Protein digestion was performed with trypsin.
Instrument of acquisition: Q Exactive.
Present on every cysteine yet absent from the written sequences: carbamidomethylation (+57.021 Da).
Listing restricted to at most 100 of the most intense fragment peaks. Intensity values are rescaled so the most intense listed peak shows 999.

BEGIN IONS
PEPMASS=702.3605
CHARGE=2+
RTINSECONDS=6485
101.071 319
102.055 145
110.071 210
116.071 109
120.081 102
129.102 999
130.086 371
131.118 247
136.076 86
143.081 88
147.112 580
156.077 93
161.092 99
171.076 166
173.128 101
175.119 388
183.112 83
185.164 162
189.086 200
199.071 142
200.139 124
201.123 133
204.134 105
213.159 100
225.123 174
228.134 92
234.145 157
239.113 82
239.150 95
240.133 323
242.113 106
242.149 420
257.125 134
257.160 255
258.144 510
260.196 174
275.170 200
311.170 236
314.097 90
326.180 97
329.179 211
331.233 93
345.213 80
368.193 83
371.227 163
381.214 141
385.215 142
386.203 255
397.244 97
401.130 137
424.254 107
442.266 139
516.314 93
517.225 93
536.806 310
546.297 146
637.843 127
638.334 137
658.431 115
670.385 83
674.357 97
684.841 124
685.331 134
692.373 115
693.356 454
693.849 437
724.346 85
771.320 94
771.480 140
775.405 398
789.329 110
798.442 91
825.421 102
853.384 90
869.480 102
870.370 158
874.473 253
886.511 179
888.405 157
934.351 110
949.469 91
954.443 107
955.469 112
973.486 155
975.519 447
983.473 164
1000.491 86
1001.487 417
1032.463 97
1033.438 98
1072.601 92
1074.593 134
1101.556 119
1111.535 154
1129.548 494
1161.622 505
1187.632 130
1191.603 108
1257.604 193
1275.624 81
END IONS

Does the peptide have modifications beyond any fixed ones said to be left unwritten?
No modifications to list.

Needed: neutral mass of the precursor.
Neutral mass: 1402.706 Da; formula: (m/z − 1.00728) × 2.

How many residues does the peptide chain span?
12 residues long.

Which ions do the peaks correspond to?
y1-18 129.102 | y1 147.112 | y2-17 258.144 | b10 1129.548 | p-18^2+ 693.356 | p-17^2+ 693.849 | b9 1001.487 | y1-17 130.086 | Q immonium 101.071 | y9^2+ 536.806 | y2-18 257.160 | y3-17 386.203 | y2 275.170 | a2 189.086 | b11 1257.604 | y7 886.511 | b9-18 983.473 | b8 888.405 | a9 973.486 | b10-18 1111.535 | a1 102.055 | b2-18 199.071 | y3-18 385.215 | y6 771.480 | b4-18 401.130 | y10 1187.632 | y11^2+ 637.843 | a10 1101.556 | b7 789.329 | y7-17 869.480 | b7-18 771.320 | y4 516.314 | y9 1072.601 | b3-18 314.097

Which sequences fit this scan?
ESDSVDRVLQQK - 99%